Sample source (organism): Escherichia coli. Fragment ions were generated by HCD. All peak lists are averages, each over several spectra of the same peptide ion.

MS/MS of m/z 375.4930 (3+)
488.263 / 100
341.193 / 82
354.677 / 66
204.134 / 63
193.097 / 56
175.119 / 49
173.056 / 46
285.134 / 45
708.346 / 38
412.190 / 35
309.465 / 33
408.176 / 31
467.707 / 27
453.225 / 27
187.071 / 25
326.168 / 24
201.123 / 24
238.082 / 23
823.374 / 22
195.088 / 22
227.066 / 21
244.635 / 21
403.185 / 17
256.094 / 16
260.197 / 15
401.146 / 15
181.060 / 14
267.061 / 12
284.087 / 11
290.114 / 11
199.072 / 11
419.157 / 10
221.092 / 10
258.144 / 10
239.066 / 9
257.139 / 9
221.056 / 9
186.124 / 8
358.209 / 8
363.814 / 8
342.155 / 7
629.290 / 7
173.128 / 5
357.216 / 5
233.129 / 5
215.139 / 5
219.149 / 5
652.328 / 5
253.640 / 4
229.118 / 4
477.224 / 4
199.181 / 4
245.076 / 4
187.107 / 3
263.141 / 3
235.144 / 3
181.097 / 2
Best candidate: DGEDGYFHGK
Confidence: 0.99
Protein match: Cytochrome c-552 (nrfA, P0ABK9) | Location: 137-146 | Species: Escherichia coli
Fragment assignments:
* 488.263 = y4
* 341.193 = y3
* 354.677 = y6++
* 204.134 = y2
* 193.097 = GY-CO internal
* 173.056 = b2
* 285.134 = FH internal
* 708.346 = y6
* 412.190 = y7++
* 467.707 = y8-H2O++
* 187.071 = GE internal
* 326.168 = y5++
* 823.374 = y7
* 195.088 = HG internal
* 227.066 = ED-H2O internal
* 244.635 = y4++
* 403.185 = y7-H2O++
* 284.087 = b3-H2O
* 221.092 = GY internal
* 257.139 = FH-CO internal
* 186.124 = y2-H2O
* 342.155 = FHG internal
* 245.076 = ED internal
* 187.107 = y2-NH3